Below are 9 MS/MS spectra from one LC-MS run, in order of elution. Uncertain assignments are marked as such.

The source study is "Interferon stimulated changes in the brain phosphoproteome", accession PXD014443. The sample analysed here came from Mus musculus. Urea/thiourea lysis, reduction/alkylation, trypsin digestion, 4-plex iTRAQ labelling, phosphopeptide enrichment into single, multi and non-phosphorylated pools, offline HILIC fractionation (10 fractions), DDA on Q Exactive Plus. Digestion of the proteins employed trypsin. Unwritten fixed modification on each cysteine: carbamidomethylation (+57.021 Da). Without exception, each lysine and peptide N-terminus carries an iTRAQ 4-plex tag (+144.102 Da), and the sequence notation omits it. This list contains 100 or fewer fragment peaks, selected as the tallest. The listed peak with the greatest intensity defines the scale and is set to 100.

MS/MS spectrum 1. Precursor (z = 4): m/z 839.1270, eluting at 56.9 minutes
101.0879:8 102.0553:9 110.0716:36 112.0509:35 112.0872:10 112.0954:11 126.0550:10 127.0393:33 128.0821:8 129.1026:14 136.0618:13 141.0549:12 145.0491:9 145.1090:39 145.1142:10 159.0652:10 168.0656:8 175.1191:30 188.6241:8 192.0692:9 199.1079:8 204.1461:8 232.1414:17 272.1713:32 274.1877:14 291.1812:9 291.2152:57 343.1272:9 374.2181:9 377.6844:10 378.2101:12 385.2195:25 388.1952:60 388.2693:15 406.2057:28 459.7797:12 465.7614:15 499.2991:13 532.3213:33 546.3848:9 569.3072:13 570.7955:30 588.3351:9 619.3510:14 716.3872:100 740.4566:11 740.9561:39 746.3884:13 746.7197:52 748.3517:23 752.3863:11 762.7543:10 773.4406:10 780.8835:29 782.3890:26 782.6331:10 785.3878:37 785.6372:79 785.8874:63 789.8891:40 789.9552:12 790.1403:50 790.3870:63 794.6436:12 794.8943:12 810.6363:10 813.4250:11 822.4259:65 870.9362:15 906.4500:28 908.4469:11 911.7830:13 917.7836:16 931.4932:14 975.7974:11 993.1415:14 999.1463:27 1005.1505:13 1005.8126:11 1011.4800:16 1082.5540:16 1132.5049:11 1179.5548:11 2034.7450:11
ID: SSSPS[Phospho]SSSSPSRSPS[Phospho]PDSVASRPQSSPGSK picked at isotope +1
Estimated confidence: 0.15
Other candidates: SSSPS[Phospho]SSSS[Phospho]PSRSPSPDSVASRPQSSPGSK picked at isotope +1 (0.10); SSSPS[Phospho]SSSSPSRS[Phospho]PSPDSVASRPQSSPGSK picked at isotope +1 (0.05); SSSPSS[Phospho]SSSPSRSPS[Phospho]PDSVASRPQSSPGSK picked at isotope +1 (0.05)
These differ only in where the modification sits.
Observed mass: 3352.479 Da (M+1 peak)
Fragment ions under the best match:
y1	291.2152
y4	532.3213
y5	619.3510
y8	931.4932
y13(2+)	716.3872
y15(2+)	822.4259
b1	232.1414
b3	406.2057
y1-NH3	274.1877
y15-H2O(2+)	813.4250
b3-H2O	388.1952
a1	204.1461
a2	291.1812
a3	378.2101
R-NH3 immonium	112.0872
cleaved tag	145.1090

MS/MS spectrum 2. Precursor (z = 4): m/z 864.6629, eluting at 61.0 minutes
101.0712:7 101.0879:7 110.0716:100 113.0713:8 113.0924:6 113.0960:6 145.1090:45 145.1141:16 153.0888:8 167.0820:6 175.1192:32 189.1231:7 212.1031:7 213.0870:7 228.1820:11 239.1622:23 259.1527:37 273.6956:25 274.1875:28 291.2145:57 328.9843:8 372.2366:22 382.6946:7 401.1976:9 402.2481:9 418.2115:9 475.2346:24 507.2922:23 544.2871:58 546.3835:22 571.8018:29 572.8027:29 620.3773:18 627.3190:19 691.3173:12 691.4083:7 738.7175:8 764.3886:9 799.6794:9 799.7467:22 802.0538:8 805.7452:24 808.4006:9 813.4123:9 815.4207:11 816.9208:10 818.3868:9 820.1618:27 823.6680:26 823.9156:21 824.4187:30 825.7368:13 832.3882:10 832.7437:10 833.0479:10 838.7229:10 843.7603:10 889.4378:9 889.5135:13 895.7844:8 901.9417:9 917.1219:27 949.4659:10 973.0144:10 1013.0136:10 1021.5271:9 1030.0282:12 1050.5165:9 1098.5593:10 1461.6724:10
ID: NLGDM[Oxidation]HANFHNSQTEQTRRS[Phospho]PTALSEK picked at isotope +2
Estimated confidence: 0.65
Other candidates: NLGDM[Oxidation]HANFHNS[Phospho]QTEQTRRSPTALSEK picked at isotope +2 (0.10); NLGDM[Oxidation]HANFHNSQTEQT[Phospho]RRSPTALSEK picked at isotope +2 (0.05); NLGDM[Oxidation]HANFHNSQT[Phospho]EQTRRSPTALSEK picked at isotope +2 (0.05)
These differ only in where the modification sits.
Organism: Mus musculus
Observed mass: 3454.622 Da (M+2 peak)
Fragment ions under the best match:
y1	291.2145
y3	507.2922
y4	620.3773
y5	691.4083
y7	889.5135
b1	259.1527
b2	372.2366
b4	544.2871
b5	691.3173
y1-NH3	274.1875
y2-H2O	402.2481
y16-H3PO4(2+)	973.0144
y16-H2O(2+)	1013.0136
y17-H3PO4(2+)	1030.0282
y18-H3PO4(2+)	1098.5593
b5-CH4SO	627.3190
b8-CH4SO	949.4659
Q immonium	101.0712
H immonium	110.0716
cleaved tag	145.1090

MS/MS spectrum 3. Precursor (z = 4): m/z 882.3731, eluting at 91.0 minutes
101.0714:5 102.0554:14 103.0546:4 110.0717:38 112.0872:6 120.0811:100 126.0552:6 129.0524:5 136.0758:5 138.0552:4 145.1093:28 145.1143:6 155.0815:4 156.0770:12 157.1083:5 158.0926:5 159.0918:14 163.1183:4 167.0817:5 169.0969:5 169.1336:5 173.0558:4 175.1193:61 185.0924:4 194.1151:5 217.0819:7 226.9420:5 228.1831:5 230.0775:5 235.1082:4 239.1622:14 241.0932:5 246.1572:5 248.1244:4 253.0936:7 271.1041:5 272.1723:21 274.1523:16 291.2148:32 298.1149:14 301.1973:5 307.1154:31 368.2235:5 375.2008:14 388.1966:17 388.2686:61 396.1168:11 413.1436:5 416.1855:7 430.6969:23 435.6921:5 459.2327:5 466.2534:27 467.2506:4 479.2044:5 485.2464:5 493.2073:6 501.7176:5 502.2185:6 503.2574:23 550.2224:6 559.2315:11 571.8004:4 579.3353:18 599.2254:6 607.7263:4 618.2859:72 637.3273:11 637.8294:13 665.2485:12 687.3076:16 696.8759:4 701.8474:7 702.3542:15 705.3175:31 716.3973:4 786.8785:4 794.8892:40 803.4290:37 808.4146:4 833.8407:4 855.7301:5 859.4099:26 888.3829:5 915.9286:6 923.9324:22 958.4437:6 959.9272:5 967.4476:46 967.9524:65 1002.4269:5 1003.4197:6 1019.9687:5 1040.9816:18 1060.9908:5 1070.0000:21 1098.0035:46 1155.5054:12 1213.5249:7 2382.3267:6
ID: ETQDSGS[Phospho]GNDDGGFSEEWEAQRDSHLGPHR picked at isotope +2
Estimated confidence: 0.95
Mods: phosphorylation on S7
Share of listed intensity explained: 64%
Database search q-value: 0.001
Organism: Mus musculus
Observed mass: 3525.463 Da (M+2 peak)
Fragment ions:
y1	175.1193
y4	466.2534
y5	579.3353
y6	716.3973
y7	803.4290
y11(2+)	637.3273
y12(2+)	701.8474
y13(2+)	794.8892
y14(2+)	859.4099
y15(2+)	923.9324
y16(2+)	967.4476
y17(2+)	1040.9816
y19(2+)	1098.0035
y20(2+)	1155.5054
b1	274.1523
b2	375.2008
b3	503.2574
b4	618.2859
b5	705.3175
y1-H2O	157.1083
y1-NH3	158.0926
y16-H2O(2+)	958.4437
y18-NH3(2+)	1060.9908
b3-H2O	485.2464
b5-H2O	687.3076
b8-H3PO4	888.3829
b9-H3PO4	1002.4269
a1	246.1572
int(GP)	155.0815
int(DG)	173.0558
int(SE)	217.0819
int(ND)	230.0775
int(FS)	235.1082
Q immonium	101.0714
E immonium	102.0554
H immonium	110.0717
R-NH3 immonium	112.0872
F immonium	120.0811
W immonium	159.0918
cleaved tag	145.1093
y11(2+) isotope	637.8294
y12(2+) isotope	702.3542
y16(2+) isotope	967.9524

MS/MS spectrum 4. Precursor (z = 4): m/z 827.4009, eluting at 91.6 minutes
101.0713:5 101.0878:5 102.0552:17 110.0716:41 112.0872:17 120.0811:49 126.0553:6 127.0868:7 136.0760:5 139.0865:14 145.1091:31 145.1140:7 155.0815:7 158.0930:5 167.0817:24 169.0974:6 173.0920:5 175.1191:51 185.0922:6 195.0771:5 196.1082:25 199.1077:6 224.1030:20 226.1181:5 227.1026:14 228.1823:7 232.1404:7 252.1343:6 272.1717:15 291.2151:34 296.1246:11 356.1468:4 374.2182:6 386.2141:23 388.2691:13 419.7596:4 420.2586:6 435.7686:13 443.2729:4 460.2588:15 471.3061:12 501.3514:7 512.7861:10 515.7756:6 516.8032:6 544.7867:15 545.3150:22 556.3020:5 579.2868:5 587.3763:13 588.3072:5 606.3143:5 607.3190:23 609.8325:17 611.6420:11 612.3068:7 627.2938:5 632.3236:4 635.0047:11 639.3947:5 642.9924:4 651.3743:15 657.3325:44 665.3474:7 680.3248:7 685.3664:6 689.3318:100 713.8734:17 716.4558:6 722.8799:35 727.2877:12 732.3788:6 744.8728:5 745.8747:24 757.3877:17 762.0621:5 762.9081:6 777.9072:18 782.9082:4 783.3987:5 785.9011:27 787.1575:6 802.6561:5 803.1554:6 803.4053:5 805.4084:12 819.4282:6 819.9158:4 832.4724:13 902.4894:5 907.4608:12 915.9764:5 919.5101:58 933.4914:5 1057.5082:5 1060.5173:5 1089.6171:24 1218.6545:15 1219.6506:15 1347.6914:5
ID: SM[Oxidation]KPPGGESSDLFGS[Phospho]PEEGISSSKPNR picked at isotope +1
Estimated confidence: 0.99
Mods: oxidation on M2 and phosphorylation on S15
Share of listed intensity explained: 55%
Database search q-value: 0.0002
Organism: Mus musculus
Observed mass: 3305.574 Da (M+1 peak)
Fragment ions:
y1	175.1191
y3	386.2141
y6	832.4724
y7	919.5101
y7(2+)	460.2588
y8(2+)	516.8032
y9	1089.6171
y9(2+)	545.3150
y10	1218.6545
y10(2+)	609.8325
y11	1347.6914
y12(2+)	722.8799
b1	232.1404
b3	651.3743
b6	902.4894
b8(2+)	544.7867
b9(2+)	588.3072
b11(2+)	689.3318
b12(2+)	745.8747
y1-NH3	158.0930
y11-H2O(2+)	665.3474
y12-H2O(2+)	713.8734
y13-H3PO4(2+)	757.3877
y14-H3PO4(2+)	785.9011
y16-H3PO4(2+)	915.9764
y19-H3PO4(2+)	1060.5173
b3-CH4SO	587.3763
b11-H2O(2+)	680.3248
precursor-H3PO4(4+)	802.6561
int(PG-CO)	127.0868
int(PG)	155.0815
int(PE-CO)	199.1077
int(PE)	227.1026
int(PPG)	252.1343
int(PEE)	356.1468
E immonium	102.0552
R-NH3 immonium	112.0872
F immonium	120.0811
cleaved tag	145.1091
y10 isotope	1219.6506

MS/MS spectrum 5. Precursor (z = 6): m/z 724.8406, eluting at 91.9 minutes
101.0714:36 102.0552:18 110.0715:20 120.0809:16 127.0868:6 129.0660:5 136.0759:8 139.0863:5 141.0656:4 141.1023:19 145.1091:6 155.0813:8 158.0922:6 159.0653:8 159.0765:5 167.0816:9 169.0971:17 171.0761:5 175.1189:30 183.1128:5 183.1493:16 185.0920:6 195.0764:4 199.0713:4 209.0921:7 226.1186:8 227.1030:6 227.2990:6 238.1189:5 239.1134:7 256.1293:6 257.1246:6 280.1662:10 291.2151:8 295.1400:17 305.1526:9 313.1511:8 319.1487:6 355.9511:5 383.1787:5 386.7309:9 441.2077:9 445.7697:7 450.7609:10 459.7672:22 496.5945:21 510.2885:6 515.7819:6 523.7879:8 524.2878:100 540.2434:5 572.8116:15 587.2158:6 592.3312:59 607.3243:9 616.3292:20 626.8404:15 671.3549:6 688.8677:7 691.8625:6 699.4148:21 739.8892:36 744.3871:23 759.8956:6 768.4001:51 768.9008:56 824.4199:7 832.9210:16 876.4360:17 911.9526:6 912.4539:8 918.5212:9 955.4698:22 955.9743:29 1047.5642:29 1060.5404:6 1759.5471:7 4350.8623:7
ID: KANSTQEPSQQPASSGAS[Phospho]PLSASEGPES[Phospho]PGSSRPSVAGLR picked at isotope +2
Estimated confidence: 0.60
Other candidates: KANSTQEPSQQPAS[Phospho]SGASPLSASEGPES[Phospho]PGSSRPSVAGLR picked at isotope +2 (0.15); KANSTQEPSQQPASS[Phospho]GASPLSASEGPES[Phospho]PGSSRPSVAGLR picked at isotope +2 (0.10)
These differ only in where the modification sits.
Organism: Mus musculus
Observed mass: 4343.000 Da (M+2 peak)
Fragment ions under the best match:
y1	175.1189
y7	699.4148
y12(2+)	592.3312
b6	918.5212
b6(2+)	459.7672
b7	1047.5642
b7(2+)	524.2878
b8(2+)	572.8116
b9(2+)	616.3292
b11(2+)	744.3871
y1-NH3	158.0922
y13-H3PO4(2+)	626.8404
y15-H3PO4(2+)	739.8892
y16-H3PO4(2+)	768.4001
y17-H3PO4(2+)	832.9210
y18-H3PO4(2+)	876.4360
y19-H3PO4(2+)	911.9526
y20-H3PO4(2+)	955.4698
y22-H3PO4(2+)	1060.5404
b5-H2O(2+)	386.7309
b6-H2O(2+)	450.7609
b9-H2O(2+)	607.3243
b10-H2O(2+)	671.3549
int(GP-CO)	127.0868
int(GA)	129.0660
int(AS-H2O)	141.0656
int(PA-CO)	141.1023
int(GP)	155.0813
int(AS)	159.0765
int(PS-H2O)	167.0816
int(PA)	169.0971
int(PS)	185.0920
int(EP-H2O)	209.0921
int(QP)	226.1186
int(EP)	227.1030
int(PAS-H2O)	238.1189
int(PAS)	256.1293
int(QQ)	257.1246
int(PSQ-H2O)	295.1400
int(PSQ)	313.1511
int(PSQQ)	441.2077
Q immonium	101.0714
E immonium	102.0552
cleaved tag	145.1091
y16-H3PO4(2+) isotope	768.9008
y19-H3PO4(2+) isotope	912.4539
y20-H3PO4(2+) isotope	955.9743

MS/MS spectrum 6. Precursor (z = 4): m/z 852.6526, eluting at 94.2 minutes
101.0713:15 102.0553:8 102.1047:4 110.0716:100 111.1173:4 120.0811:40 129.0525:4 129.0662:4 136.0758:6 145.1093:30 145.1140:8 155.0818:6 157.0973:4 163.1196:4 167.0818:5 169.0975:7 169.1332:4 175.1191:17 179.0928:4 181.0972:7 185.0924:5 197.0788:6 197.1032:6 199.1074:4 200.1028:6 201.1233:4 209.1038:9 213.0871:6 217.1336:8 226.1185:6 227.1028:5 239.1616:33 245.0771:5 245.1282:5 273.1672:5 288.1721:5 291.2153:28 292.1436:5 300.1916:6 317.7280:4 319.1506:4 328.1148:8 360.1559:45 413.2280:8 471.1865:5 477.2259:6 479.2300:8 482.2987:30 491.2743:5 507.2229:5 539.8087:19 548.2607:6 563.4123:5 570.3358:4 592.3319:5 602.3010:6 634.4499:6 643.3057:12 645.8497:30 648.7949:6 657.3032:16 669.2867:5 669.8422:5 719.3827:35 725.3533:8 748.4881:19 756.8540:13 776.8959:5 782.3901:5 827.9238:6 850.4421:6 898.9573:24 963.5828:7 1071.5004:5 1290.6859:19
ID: M[Oxidation]GQAGS[Phospho]TISNSHAQPFDFPDDSQNAKK picked at isotope +1
Estimated confidence: 0.55
Other candidates: M[Oxidation]GQAGST[Phospho]ISNSHAQPFDFPDDSQNAKK picked at isotope +1 (0.15); M[Oxidation]GQAGSTISNS[Phospho]HAQPFDFPDDSQNAKK picked at isotope +1 (0.15); M[Oxidation]GQAGSTIS[Phospho]NSHAQPFDFPDDSQNAKK picked at isotope +1 (0.10)
These differ only in where the modification sits.
Organism: Mus musculus
Observed mass: 3406.581 Da (M+1 peak)
Fragment ions under the best match:
y1	291.2153
y2	563.4123
y3	634.4499
y3(2+)	317.7280
y4	748.4881
y6	963.5828
y6(2+)	482.2987
y7(2+)	539.8087
y9	1290.6859
y9(2+)	645.8497
y10(2+)	719.3827
y11(2+)	776.8959
y13(2+)	898.9573
b1	292.1436
b3	477.2259
b4	548.2607
b3-CH4SO	413.2280
b12-H3PO4(2+)	657.3032
b14-H3PO4(2+)	756.8540
int(AG)	129.0662
int(PD-CO)	185.0924
int(QA)	200.1028
int(IS)	201.1233
int(HA)	209.1038
int(PD)	213.0871
int(PF-CO)	217.1336
int(QP)	226.1185
int(PF)	245.1282
int(PDD)	328.1148
int(PFD)	360.1559
int(PFDF)	507.2229
Q immonium	101.0713
H immonium	110.0716
F immonium	120.0811
cleaved tag	145.1093

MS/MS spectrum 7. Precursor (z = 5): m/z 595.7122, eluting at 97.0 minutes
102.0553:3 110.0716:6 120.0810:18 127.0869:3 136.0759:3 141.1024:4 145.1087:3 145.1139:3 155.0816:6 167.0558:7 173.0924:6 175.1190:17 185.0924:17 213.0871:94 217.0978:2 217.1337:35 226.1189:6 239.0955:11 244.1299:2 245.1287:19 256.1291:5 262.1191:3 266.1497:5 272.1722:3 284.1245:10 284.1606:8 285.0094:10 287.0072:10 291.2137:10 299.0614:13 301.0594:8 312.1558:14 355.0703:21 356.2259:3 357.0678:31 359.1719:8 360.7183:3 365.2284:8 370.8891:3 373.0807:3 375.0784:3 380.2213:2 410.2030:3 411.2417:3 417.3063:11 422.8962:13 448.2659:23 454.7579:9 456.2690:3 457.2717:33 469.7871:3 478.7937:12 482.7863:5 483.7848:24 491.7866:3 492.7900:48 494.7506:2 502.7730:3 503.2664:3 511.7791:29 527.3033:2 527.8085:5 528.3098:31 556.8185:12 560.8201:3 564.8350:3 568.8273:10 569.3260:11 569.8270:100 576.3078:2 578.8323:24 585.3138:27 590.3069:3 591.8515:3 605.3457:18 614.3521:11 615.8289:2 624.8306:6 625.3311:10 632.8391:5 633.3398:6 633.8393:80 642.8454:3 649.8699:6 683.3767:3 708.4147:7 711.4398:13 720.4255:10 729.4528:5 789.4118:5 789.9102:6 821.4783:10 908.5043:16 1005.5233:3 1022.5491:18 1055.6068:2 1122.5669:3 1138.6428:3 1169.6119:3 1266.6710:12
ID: KPNTPSAATAAPDVPFNSTGS[Phospho]FKR picked at isotope +1
Estimated confidence: 0.95
Mods: phosphorylation on S21
Share of listed intensity explained: 73%
Organism: Mus musculus
Observed mass: 2973.525 Da (M+1 peak)
Fragment ions:
y1	175.1190
b1	417.3063
b4	729.4528
b4(2+)	365.2284
b6(2+)	457.2717
b7(2+)	492.7900
b8	1055.6068
b8(2+)	528.3098
b9(2+)	578.8323
b10(2+)	614.3521
b11(2+)	649.8699
y5-H3PO4	720.4255
y5-H3PO4(2+)	360.7183
y6-H3PO4	821.4783
y6-H3PO4(2+)	411.2417
y7-H3PO4	908.5043
y7-H3PO4(2+)	454.7579
y8-H3PO4	1022.5491
y8-H3PO4(2+)	511.7791
y9-H3PO4	1169.6119
y9-H3PO4(2+)	585.3138
y10-H3PO4	1266.6710
y10-H3PO4(2+)	633.8393
y11-H3PO4(2+)	683.3767
y13-H3PO4(2+)	789.4118
b4-H2O	711.4398
b4-H2O(2+)	356.2259
b6-H2O(2+)	448.2659
b7-H2O(2+)	483.7848
b9-H2O	1138.6428
b9-H2O(2+)	569.8270
b10-H2O(2+)	605.3457
int(AT-H2O)	155.0816
int(AT)	173.0924
int(PS)	185.0924
int(PD)	213.0871
int(PF-CO)	217.1337
int(AAT-H2O)	226.1189
int(AAT)	244.1299
int(PF)	245.1287
int(PSA)	256.1291
int(FN)	262.1191
int(APD)	284.1245
int(PDV)	312.1558
int(PFN)	359.1719
int(PNTP)	410.2030
F immonium	120.0810
cleaved tag	145.1087
y13-H3PO4(2+) isotope	789.9102

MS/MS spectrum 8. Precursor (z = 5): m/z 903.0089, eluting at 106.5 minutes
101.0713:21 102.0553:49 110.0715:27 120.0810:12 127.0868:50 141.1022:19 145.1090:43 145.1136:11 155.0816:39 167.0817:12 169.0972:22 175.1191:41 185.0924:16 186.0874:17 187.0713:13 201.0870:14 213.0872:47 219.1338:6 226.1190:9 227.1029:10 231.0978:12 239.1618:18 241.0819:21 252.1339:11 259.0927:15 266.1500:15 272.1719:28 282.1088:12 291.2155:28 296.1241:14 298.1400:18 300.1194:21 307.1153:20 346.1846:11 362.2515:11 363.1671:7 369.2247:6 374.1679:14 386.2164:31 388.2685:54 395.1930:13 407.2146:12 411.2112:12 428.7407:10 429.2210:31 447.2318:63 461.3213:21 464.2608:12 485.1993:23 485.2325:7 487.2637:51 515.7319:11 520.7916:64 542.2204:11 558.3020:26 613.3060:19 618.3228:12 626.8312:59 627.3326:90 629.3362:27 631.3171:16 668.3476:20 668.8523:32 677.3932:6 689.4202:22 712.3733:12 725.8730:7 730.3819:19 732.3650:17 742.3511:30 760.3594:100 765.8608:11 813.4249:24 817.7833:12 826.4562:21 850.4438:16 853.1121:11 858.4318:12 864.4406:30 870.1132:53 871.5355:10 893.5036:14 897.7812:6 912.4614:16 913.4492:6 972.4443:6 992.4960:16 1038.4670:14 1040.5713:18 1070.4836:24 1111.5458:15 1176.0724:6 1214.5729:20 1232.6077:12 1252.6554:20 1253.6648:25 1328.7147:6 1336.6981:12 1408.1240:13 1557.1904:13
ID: NSTPSEPDSGQGPPAEEEEGEEEAAKEEAEAQGVRDHESL picked at isotope +1
Estimated confidence: 0.85
Mods: only the fixed ones
Share of listed intensity explained: 25%
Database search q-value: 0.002
Organism: Mus musculus
Observed mass: 4510.008 Da (M+1 peak)
Fragment ions:
y2	219.1338
y4	485.2325
y8	912.4614
y10	1111.5458
y17(2+)	992.4960
y21(2+)	1214.5729
y24(2+)	1408.1240
y28(3+)	1070.4836
b2	346.1846
b3	447.2318
b5	631.3171
b6	760.3594
b8	972.4443
b3-H2O	429.2210
b5-H2O	613.3060
b6-H2O	742.3511
a6	732.3650
Q immonium	101.0713
E immonium	102.0553
H immonium	110.0715
cleaved tag	145.1090

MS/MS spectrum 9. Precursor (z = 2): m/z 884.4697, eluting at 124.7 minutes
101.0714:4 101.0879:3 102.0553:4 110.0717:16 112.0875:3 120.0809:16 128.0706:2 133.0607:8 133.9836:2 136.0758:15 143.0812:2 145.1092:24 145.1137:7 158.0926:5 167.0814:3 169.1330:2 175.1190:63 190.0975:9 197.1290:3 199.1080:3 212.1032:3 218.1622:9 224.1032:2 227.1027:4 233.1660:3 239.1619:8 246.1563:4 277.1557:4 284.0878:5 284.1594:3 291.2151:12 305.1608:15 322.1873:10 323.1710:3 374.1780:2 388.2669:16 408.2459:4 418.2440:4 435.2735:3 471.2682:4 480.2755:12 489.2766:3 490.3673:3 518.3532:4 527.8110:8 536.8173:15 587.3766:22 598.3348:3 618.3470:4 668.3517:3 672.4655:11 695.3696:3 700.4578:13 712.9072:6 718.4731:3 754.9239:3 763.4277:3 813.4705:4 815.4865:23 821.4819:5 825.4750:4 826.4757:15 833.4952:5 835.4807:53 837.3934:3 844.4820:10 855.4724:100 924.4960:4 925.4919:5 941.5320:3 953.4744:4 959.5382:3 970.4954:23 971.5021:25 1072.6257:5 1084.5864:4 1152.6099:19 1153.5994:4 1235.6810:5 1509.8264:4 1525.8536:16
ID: TKS[Phospho]IN[Deamidated]GSLYIFR
Estimated confidence: 0.90
Mods: phosphorylation on S3 and deamidation on N5
Share of listed intensity explained: 57%
Organism: Mus musculus
Observed mass: 1766.925 Da
Fragment ions:
y1	175.1190
y2	322.1873
y3	435.2735
y4	598.3348
y7	855.4724
b1	246.1563
b2	518.3532
y1-NH3	158.0926
y2-NH3	305.1608
y3-NH3	418.2440
y11-H3PO4(2+)	712.9072
b3-H3PO4	587.3766
b4-H3PO4	700.4578
b5-H3PO4	815.4865
b7-H3PO4	959.5382
b7-H3PO4(2+)	480.2755
b8-H3PO4	1072.6257
b8-H3PO4(2+)	536.8173
b9-H3PO4	1235.6810
b9-H3PO4(2+)	618.3470
a1	218.1622
precursor-H3PO4(2+)	835.4807
int(LY)	277.1557
R-NH3 immonium	112.0875
F immonium	120.0809
Y immonium	136.0758
cleaved tag	145.1092